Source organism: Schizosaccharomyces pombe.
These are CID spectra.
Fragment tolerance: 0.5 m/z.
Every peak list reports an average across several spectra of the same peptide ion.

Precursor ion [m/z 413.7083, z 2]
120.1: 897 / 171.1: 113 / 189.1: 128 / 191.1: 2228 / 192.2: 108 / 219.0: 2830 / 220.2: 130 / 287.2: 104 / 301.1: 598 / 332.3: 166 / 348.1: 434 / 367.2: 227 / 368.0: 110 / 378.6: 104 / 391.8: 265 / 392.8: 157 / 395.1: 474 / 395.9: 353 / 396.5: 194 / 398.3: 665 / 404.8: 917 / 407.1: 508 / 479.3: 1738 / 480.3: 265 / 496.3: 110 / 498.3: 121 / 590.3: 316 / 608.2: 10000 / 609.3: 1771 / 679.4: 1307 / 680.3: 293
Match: FAEFNAK - 99%
Chemical formula: C39H55N9O11 | Theoretical neutral mass: 825.4021 Da | Share of listed intensity explained: 73% | Bond coverage: 3 of 6 | Protein match: Mitochondrial import inner membrane translocase subunit tim9 (tim9, Q9P7K0) | Protein positions: 74-80 | Taxon: Schizosaccharomyces pombe | Residues the ladder does not order: F4-K7
Annotated peaks:
120.1: 897 (?) / 171.1: 113 (?) / 189.1: 128 (?) / 191.1: 2228 (a2) / 192.2: 108 (?) / 219.0: 2830 (b2) / 220.2: 130 (?) / 287.2: 104 (?) / 301.1: 598 (?) / 332.3: 166 (?) / 348.1: 434 (b3) / 367.2: 227 (?) / 368.0: 110 (?) / 378.6: 104 (?) / 391.8: 265 (?) / 392.8: 157 (?) / 395.1: 474 (?) / 395.9: 353 (?) / 396.5: 194 (?) / 398.3: 665 (?) / 404.8: 917 (precursor-H2O²⁺) / 407.1: 508 (?) / 479.3: 1738 (y4) / 480.3: 265 (y4 isotope) / 496.3: 110 (?) / 498.3: 121 (?) / 590.3: 316 (y5-H2O) / 608.2: 10000 (y5) / 609.3: 1771 (?) / 679.4: 1307 (y6) / 680.3: 293 (?)